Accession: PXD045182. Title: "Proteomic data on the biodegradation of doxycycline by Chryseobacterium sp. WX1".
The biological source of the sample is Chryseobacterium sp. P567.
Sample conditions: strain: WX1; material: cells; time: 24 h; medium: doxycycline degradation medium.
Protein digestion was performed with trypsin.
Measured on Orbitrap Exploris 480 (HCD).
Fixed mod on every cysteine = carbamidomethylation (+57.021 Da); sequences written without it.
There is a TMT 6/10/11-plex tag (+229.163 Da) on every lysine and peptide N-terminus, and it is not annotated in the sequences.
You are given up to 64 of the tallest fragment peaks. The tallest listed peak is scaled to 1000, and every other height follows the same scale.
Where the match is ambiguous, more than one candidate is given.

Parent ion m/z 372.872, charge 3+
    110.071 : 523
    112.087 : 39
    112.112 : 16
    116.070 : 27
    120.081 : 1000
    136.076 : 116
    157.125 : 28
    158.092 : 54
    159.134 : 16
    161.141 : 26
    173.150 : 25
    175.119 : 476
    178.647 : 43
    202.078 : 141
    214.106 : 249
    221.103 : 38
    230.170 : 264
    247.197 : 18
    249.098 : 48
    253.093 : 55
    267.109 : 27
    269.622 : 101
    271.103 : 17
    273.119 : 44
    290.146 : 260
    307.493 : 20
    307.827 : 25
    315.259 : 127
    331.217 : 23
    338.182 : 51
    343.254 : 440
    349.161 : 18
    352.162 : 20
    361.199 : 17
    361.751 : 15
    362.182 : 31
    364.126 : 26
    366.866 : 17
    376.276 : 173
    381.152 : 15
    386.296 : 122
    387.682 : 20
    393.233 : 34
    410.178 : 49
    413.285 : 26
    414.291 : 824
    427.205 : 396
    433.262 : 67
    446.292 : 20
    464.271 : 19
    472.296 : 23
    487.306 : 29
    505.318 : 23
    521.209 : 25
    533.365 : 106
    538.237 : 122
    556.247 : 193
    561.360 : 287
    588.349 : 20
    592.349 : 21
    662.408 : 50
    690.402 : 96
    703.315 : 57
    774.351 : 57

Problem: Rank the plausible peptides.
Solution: LAFEHDR
Certainty: near certain, 99%
Other contenders: none close

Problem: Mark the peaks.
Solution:
* 175.119 = y1 +R
* 290.146 = y2 +D
* 427.205 = y3 +H
* 214.106 = y3²⁺
* 556.247 = y4 +E
* 703.315 = y5 +F
* 352.162 = y5²⁺
* 774.351 = y6 +A
* 387.682 = y6²⁺
* 343.254 = b1 +L
* 414.291 = b2 +A
* 561.360 = b3 +F
* 690.402 = b4 +E
* 158.092 = y1-NH3
* 273.119 = y2-NH3
* 410.178 = y3-NH3
* 538.237 = y4-H2O
* 269.622 = y4-H2O²⁺
* 315.259 = a1
* 386.296 = a2
* 533.365 = a3
* 662.408 = a4
* 366.866 = precursor-H2O³⁺
* 249.098 = int EH-H2O
* 253.093 = int HD
* 267.109 = int EH
* 110.071 = immonium H
* 112.087 = immonium R-NH3
* 120.081 = immonium F
* 230.170 = tag ion